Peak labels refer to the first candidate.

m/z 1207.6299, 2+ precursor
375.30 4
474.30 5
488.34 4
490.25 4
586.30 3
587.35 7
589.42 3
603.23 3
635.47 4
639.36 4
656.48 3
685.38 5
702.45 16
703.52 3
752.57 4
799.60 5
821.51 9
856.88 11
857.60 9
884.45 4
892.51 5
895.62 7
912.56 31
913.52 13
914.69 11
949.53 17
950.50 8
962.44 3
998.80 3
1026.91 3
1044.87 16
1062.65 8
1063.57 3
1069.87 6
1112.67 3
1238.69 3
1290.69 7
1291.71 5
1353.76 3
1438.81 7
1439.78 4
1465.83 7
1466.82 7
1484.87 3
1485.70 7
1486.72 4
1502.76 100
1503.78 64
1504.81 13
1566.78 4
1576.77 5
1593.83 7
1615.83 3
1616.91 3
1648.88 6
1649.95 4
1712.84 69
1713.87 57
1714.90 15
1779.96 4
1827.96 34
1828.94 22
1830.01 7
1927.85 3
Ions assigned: 375.30 y_3 +LDK, 488.34 y_4 +L, 635.47 y_5 +M[Oxidation], 821.51 y_6 +W, 892.51 y_7 +A, 949.53 y_8 +G, 1062.65 y_9 +L, 1290.69 y_11 +NN, 1502.76 y_13 +PD, 1615.83 y_14 +L, 1712.84 y_15 +P, 856.88 y_15++, 1827.96 y_16 +D, 1044.87 y_18++ +FL, 474.30 b_4, 587.35 b_5 +L, 702.45 b_6 +D, 912.56 b_8 +PL, 1238.69 b_11 +PDN, 1465.83 b_13 +NL, 1593.83 b_15 +GA, 1779.96 b_16 +W, 1484.87 y_13-H2O, 1485.70 y_13-NH3, 685.38 b_6-NH3, 895.62 b_8-NH3, 1576.77 b_15-NH3, 913.52 b_8 13C, 950.50 y_8 13C, 1063.57 y_9 13C, 1291.71 y_11 13C, 1466.82 b_13 13C, 1486.72 y_13-NH3 13C, 1503.78 y_13 13C, 1616.91 y_14 13C, 1713.87 y_15 13C, 1828.94 y_16 13C
Candidates, best first: {"VINFLDPLPDNNLGAWM[Oxidation]LLDK": "99%"}
Calculated mass: 2413.2352 Da | Mass error: +4.2 ppm | Share of listed intensity explained: 81% | Bonds covered: 15 of 20 | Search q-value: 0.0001 | Source protein: Methyltransferase (Bd0643, Q6MQ42) | Position in protein: 95-115 | Taxon: Bdellovibrio bacteriovorus | Measured neutral mass: 2413.245 Da | Order not shown by the fragments: V1-N3, P9-D10, L19-K21

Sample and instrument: The sample: organism: Bdellovibrio bacteriovorus; material: cells; extract: sucrose gradient top fraction (soluble cytosolic proteins); method: LTQ Orbitrap Velos, CID, 120 min stepped gradient. Enzymatic digestion was performed using trypsin. Fragmentation: CID. Fragment tolerance: 0.5 m/z.